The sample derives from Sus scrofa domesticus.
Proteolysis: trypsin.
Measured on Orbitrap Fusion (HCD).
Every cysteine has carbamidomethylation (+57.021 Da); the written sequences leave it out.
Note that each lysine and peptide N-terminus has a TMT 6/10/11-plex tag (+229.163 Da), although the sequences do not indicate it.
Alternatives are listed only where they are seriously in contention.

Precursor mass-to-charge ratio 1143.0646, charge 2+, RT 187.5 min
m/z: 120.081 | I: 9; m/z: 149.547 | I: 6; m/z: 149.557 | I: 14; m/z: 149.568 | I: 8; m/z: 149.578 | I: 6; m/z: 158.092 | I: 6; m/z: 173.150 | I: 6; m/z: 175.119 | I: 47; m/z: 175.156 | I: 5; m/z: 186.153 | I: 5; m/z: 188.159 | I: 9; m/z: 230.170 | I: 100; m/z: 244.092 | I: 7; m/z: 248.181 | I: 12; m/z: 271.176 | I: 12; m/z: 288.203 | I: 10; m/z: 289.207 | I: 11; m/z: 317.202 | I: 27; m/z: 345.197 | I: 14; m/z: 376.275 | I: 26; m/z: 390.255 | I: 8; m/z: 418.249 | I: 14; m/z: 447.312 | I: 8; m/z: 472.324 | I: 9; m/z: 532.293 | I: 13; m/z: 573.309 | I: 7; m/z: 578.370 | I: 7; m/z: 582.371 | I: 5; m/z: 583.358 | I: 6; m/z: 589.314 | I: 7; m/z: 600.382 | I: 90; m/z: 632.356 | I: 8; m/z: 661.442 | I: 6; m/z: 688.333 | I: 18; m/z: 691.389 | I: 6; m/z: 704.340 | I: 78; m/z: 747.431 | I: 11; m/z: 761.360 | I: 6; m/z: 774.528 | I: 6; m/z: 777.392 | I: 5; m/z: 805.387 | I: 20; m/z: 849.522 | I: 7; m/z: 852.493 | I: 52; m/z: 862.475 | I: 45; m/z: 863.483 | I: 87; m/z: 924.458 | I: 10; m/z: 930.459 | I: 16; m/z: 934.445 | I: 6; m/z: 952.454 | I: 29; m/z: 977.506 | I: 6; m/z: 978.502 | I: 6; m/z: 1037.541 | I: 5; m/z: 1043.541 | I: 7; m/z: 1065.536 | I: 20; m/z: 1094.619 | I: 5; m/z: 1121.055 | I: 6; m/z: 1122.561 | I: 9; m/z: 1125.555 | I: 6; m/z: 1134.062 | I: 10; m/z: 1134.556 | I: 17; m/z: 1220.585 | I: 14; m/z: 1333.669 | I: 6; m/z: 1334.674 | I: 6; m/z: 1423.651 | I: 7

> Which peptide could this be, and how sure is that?
STNGDTFLGGEDFDQALLR
Reliability: 99%
Close rivals: nothing close

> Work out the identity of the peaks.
{"immonium F": 120.081, "y1-NH3": 158.092, "y1": 175.119, "tag ion": 230.170, "DQ internal": 244.092, "y2-NH3": 271.176, "y2": 288.203, "a1": 289.207, "b1": 317.202, "a2": 390.255, "b2": 418.249, "y4": 472.324, "b3": 532.293, "y5-NH3": 583.358, "b4": 589.314, "y5": 600.382, "b5": 704.340, "a6": 777.392, "b6": 805.387, "y7": 862.475, "a7": 924.458, "y17 2+": 934.445, "b7": 952.454, "y8": 977.506, "y8 isotope": 978.502, "a8": 1037.541, "b8": 1065.536, "b9": 1122.561, "p-H2O 2+": 1134.062, "p-NH3 2+": 1134.556, "y11": 1220.585, "y12": 1333.669, "y12 isotope": 1334.674, "b12": 1423.651}

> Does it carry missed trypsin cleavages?
Missed cleavages: none.